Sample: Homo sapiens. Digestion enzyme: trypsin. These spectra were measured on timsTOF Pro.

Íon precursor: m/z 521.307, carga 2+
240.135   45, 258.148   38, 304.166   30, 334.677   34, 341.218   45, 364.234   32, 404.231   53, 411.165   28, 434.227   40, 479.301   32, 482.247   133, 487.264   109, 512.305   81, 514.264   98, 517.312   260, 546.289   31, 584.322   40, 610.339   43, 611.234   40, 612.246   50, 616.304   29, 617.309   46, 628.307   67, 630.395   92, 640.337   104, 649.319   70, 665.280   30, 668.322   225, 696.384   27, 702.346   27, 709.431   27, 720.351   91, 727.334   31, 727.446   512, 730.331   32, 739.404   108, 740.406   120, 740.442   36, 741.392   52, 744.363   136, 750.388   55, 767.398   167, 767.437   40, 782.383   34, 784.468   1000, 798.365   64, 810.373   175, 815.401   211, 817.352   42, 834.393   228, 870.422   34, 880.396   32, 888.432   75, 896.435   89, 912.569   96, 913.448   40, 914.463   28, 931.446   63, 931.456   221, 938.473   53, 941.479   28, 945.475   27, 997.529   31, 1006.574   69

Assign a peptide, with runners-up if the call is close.
EKGPILTQR (0.99)

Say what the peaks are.
b2-H2O (240.135) | b2 (258.148) | y6²⁺ (364.234) | y3 (404.231) | prec-H2O²⁺ (512.305) | y4 (517.312) | y5 (630.395) | y6-H2O (709.431) | y6 (727.446) | y7-NH3 (767.437) | y7 (784.468) | y8 (912.569)